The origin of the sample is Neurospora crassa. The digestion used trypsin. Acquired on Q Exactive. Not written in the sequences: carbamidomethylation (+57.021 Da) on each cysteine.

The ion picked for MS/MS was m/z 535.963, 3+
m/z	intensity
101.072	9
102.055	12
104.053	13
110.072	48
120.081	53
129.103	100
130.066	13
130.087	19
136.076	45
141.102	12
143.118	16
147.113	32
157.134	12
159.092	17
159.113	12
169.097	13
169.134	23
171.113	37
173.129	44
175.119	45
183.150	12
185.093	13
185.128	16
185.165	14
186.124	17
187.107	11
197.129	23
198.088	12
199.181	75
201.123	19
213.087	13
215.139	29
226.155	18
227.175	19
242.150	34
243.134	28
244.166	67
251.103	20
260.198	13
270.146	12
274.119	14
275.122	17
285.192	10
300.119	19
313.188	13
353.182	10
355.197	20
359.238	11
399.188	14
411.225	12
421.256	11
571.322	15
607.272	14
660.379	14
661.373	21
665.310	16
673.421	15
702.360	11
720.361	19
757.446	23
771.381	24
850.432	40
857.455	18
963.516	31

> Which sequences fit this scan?
ILETSVLGKYEEPK (confident, 99%)

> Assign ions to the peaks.
102.06	E immonium
129.10	y1-H2O+
130.09	y1-NH3+
136.08	Y immonium
147.11	y1+
187.11	y3++
199.18	a2+
226.16	y2-H2O+
227.18	b2+
244.17	y2+
355.20	y3-H2O+
665.31	y5+
850.43	y7+
963.52	y8+